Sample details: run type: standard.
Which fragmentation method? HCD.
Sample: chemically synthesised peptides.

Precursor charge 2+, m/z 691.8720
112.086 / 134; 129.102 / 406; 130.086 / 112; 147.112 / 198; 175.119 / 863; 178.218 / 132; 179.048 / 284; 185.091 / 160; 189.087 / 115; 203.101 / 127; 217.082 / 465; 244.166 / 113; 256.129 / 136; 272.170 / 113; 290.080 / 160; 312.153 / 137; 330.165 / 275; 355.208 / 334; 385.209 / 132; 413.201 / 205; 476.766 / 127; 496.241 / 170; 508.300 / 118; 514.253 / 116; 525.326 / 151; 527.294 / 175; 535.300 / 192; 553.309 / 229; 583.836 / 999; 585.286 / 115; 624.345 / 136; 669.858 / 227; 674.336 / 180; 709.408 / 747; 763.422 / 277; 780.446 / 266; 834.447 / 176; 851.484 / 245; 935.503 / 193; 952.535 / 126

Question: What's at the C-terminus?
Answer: Arginine [R].

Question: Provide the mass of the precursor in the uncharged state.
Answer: The value is 1381.729 Da, the product of (m/z − 1.00728) and 2.

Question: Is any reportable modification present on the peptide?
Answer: No.

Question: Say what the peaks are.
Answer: y1 (175.119), y4 (525.326), y6 (709.408), y6^2 (355.208), y7 (780.446), y8 (851.484), y9 (952.535), y9^2 (476.766), y10^2 (527.294), y11^2 (583.836), b2 (217.082), b3 (330.165), b7 (674.336), y4-NH3 (508.300), y7-NH3 (763.422), y9-NH3 (935.503), b3-H2O (312.153), b4-H2O (413.201), b5-H2O (514.253), b6-H2O (585.286), a2 (189.087), internal PS (185.091), internal TT (203.101), internal APS (256.129), internal PSPPR (535.300), immonium R-NH3 (112.086)

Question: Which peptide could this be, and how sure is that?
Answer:
1. TDLTTAAPSPPRR, secure, 99%

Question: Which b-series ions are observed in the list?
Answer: b2, b3 and b7.

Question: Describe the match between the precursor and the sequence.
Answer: The deviation from the calculated m/z of 691.8730 is -1.4 ppm.

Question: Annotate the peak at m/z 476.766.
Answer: That's y9^2 at m/z 476.766, in other words the last 9 residues (TAAPSPPRR), charge 2+.

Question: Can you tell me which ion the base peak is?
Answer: The ion y11^2 gives the peak at m/z 583.836; it corresponds to the last 11 residues (LTTAAPSPPRR), charge 2+.